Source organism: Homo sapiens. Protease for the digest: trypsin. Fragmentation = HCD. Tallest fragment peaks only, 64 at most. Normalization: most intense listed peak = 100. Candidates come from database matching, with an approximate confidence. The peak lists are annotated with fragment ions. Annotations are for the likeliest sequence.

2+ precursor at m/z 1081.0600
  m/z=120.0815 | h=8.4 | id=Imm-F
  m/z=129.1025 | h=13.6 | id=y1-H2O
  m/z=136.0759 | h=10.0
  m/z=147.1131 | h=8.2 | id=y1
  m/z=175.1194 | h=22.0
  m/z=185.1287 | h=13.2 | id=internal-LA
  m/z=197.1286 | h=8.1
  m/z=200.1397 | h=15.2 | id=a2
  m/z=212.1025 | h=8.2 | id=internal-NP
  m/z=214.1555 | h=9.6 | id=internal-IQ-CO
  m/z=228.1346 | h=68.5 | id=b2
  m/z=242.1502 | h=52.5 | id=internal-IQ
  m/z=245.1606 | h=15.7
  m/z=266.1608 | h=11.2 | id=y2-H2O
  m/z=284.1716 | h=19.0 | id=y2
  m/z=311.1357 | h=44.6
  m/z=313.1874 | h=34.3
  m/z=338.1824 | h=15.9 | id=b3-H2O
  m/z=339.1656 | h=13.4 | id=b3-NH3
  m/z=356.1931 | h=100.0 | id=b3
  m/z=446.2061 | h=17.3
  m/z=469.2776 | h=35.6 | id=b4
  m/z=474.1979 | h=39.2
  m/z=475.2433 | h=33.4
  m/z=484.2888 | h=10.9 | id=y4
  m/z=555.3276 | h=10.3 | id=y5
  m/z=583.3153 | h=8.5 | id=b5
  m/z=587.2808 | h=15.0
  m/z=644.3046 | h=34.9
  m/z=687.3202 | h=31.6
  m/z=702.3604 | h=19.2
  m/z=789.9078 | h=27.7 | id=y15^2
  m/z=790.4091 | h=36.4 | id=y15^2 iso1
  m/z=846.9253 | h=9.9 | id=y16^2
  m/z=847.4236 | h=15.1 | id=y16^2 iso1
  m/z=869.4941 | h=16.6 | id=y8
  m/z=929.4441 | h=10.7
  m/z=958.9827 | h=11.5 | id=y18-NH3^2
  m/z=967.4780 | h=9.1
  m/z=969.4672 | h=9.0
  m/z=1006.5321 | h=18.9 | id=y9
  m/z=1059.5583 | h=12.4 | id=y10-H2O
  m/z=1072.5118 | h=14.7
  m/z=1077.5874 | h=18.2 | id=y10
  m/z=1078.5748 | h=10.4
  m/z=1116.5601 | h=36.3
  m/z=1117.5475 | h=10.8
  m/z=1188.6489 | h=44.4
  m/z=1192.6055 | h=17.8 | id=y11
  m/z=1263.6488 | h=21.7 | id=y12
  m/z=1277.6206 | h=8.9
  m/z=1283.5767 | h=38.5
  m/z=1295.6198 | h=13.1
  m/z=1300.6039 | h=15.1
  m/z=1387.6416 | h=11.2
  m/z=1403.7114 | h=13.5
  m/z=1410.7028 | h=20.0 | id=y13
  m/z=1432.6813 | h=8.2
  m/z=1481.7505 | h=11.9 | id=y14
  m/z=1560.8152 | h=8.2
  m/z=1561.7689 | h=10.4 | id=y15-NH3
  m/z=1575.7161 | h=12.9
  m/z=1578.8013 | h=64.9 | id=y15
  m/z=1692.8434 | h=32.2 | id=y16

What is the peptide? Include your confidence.
(carb)-AIQINPAFADAHSNLASIHK (99%)